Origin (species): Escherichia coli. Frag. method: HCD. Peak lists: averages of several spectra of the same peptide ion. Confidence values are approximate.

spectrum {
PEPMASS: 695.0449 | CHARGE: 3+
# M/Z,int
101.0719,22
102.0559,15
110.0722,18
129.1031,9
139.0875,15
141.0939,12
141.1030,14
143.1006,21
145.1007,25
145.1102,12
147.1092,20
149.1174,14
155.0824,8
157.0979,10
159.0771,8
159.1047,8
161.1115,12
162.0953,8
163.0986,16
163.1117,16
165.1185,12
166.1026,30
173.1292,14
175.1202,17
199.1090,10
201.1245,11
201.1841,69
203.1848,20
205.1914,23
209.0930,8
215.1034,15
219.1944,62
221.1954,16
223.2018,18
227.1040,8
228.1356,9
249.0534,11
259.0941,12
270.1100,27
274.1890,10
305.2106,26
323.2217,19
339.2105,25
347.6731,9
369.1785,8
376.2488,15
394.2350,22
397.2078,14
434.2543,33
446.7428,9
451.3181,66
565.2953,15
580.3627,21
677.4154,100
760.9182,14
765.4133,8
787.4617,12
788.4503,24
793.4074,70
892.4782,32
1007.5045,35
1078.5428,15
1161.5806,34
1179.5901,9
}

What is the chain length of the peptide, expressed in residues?
Length: 13 residues.

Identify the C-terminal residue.
Lysine, i.e. K.

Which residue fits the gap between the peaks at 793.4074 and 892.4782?
The two peaks differ by 99.0708; this matches valine (V), residue mass 99.0684.

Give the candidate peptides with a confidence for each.
[iTRAQ8plex]-EMEVVDATVQPEK[iTRAQ8plex] (secure, 99%)

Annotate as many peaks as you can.
y1 451.3181
y2 580.3627
y3 677.4154
y3^2 339.2105
b1 434.2543
b2 565.2953
b4 793.4074
b5 892.4782
b6 1007.5045
b7 1078.5428
b8 1179.5901
y4-H2O 787.4617
y4-NH3 788.4503
y4-H2O^2 394.2350
b8-H2O 1161.5806
a4 765.4133
immonium Q 101.0719
immonium E 102.0559
whole tag 305.2106

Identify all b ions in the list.
b1, b2, b4, b5, b6, b7 and b8.

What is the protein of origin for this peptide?
Uncharacterized lipoprotein YceB (yceB, P0AB26), residues 115 to 127.

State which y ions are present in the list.
y1, y2 and y3.

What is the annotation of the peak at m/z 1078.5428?
What appears at m/z 1078.5428 is b7, namely the first 7 residues (EMEVVDA), charge 1+.